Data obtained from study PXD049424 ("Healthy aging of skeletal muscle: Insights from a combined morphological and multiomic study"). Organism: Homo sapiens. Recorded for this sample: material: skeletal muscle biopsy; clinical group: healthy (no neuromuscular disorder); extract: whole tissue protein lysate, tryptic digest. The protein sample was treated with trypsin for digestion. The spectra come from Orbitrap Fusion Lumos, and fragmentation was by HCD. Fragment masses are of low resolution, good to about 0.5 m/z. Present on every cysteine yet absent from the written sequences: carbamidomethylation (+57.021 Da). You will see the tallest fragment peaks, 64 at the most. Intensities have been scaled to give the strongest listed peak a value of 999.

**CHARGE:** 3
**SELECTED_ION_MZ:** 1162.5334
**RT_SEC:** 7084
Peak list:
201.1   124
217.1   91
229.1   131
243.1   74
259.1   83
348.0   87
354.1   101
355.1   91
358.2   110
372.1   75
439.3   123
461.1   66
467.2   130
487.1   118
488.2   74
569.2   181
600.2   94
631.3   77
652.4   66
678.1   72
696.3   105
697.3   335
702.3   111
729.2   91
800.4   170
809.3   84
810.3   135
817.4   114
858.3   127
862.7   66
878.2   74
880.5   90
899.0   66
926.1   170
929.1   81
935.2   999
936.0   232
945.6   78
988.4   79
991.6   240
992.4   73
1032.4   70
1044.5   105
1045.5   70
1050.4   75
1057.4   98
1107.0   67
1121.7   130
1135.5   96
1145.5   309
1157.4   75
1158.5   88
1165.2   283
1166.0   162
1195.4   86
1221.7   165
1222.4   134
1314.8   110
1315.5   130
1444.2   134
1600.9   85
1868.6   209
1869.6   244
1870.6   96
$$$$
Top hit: DLEELEEWISEMLPTACDESYKDATNIQR 99%
Mods: only the fixed ones
Calculated monoisotopic mass: 3484.5650 Da
Share of listed intensity explained: 48%
From protein: Spectrin alpha chain, erythrocytic 1 (SPTA1, P02549)
Observed mass: 3484.578 Da
Peak annotations: 201.1: a(2) | 229.1: b(2) | 358.2: b(3) | 487.1: b(4) | 600.2: b(5) | 631.3: y(5) | 702.3: y(6) | 729.2: b(6) | 800.4: y(13)^2 or y(7)-17 | 817.4: y(7) | 858.3: b(7) | 926.1: y(16)-18^2 | 935.2: y(16)^2 or b(16)-18^2 | 945.6: y(8) | 991.6: y(17)^2 | 1044.5: b(8) | 1045.5: b(8) iso1 | 1057.4: y(18)^2 | 1121.7: y(19)^2 | 1145.5: b(19)^2 | 1157.4: b(9) | 1165.2: y(20)^2 | 1221.7: y(21)^2 | 1314.8: y(22)^2